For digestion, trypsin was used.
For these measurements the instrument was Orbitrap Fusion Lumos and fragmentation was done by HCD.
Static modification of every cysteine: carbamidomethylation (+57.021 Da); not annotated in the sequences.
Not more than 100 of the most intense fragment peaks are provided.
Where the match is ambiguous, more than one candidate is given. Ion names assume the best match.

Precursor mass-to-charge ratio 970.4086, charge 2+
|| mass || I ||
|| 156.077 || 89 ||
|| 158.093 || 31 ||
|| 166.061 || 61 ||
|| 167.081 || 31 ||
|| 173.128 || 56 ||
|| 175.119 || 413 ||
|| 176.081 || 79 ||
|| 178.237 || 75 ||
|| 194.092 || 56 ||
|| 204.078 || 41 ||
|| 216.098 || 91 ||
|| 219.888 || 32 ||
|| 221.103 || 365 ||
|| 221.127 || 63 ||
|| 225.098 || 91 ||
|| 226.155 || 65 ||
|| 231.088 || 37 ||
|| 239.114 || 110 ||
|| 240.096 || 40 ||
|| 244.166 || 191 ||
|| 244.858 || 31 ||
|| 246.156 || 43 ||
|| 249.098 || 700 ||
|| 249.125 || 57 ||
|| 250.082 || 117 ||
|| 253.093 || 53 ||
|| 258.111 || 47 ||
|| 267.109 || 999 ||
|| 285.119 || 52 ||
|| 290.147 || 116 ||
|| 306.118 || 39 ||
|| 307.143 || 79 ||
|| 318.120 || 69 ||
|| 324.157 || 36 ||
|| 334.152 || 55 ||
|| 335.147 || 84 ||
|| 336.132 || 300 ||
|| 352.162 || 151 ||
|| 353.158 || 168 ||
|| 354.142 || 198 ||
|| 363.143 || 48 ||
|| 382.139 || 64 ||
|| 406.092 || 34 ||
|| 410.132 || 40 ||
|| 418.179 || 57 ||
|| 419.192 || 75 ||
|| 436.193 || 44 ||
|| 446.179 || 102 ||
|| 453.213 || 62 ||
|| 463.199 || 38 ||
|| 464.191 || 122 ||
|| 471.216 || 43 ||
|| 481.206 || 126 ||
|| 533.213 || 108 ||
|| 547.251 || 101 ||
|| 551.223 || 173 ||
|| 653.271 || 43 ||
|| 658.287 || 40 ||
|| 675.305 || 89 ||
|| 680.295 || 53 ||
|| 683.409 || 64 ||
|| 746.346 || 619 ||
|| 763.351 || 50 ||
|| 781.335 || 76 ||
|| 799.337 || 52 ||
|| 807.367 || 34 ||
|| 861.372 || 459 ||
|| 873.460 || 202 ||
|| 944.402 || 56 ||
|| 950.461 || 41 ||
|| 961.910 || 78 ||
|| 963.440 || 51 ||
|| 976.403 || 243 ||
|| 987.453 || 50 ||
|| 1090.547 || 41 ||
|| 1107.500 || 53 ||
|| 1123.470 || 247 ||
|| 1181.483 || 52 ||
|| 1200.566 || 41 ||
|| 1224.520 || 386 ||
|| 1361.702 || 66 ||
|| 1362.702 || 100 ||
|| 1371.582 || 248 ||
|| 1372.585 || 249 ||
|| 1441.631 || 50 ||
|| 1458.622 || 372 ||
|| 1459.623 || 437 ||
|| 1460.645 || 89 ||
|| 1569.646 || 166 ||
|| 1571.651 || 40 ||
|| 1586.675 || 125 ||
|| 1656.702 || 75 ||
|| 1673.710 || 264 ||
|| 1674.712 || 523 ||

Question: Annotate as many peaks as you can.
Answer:
267.109 → b2
249.098 → b2-H2O
746.346 → y6
1674.712 → y14 13C
861.372 → y7
1459.623 → y12 13C
175.119 → y1
1224.520 → y10
1458.622 → y12
336.132 → b3-H2O
1673.710 → y14
1372.585 → y11 13C
1371.582 → y11
1123.470 → y9
976.403 → y8
354.142 → b3
551.223 → b5-H2O
353.158 → int HSQ
1569.646 → y13-NH3
1586.675 → y13
464.191 → b4-H2O
290.147 → y2
239.114 → a2
547.251 → y4
216.098 → int SQ
225.098 → int HS
675.305 → y5
335.147 → int HSQ-H2O
419.192 → y3
1656.702 → y14-NH3
249.125 → int FT
799.337 → b7-H2O
258.111 → int QE
658.287 → y5-NH3
240.096 → int QE-H2O
158.093 → y1-NH3

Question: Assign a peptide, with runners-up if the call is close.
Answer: EHSQSFTFDDAQQEDR
Probability correct: 99%
Runners-up: -

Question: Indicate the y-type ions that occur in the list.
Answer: y1, y2, y3, y4, y5, y6, y7, y8, y9, y10, y11, y12, y13 and y14.

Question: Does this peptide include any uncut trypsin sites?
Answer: Count: 0.

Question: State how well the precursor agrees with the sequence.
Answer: Taking 970.4063 as the calculated m/z, the error equals +2.4 ppm.